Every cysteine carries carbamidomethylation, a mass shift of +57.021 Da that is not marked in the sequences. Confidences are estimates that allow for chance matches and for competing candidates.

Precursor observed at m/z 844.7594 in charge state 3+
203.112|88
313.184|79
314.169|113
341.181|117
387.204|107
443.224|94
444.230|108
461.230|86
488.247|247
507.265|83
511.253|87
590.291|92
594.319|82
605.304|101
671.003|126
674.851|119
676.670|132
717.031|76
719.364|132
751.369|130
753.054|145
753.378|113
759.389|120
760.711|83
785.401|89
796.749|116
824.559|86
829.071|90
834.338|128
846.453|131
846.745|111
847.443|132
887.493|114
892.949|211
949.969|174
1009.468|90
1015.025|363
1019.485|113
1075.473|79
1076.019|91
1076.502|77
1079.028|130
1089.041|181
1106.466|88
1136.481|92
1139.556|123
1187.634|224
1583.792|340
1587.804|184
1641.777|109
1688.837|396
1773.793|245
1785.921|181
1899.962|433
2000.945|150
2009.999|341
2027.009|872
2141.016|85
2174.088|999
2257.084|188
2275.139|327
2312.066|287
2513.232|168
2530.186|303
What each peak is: 341.181 b4-H2O; 443.224 QNVT internal; 488.247 b5-H2O; 594.319 y10²⁺; 719.364 y12²⁺; 847.443 b8; 892.949 y15²⁺; 949.969 y16²⁺; 1079.028 y18-NH3²⁺; 1187.634 y10; 2009.999 y17-NH3; 2027.009 y17; 2174.088 y18; 2257.084 y19-H2O; 2275.139 y19
Possible sequences:
1) GSITFQNVTFSYPCRPGFNVLK, highly likely
Elemental formula: C116H174N30O32S
Calculated monoisotopic mass: 2531.2631 Da
Intensity explained: 38%
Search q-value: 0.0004
Measured neutral mass: 2531.256 Da

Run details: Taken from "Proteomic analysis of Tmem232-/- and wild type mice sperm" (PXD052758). The biological material was derived from Mus musculus. The sample: material: sperm from caudal epididymis; time: 8 weeks old; multiplexed genotypes: Tmem232 knockout and wild type. Proteins were subjected to digestion with trypsin. Instrument for these spectra: timsTOF Pro. Charge deconvolution was applied to those fragments whose charge was readable.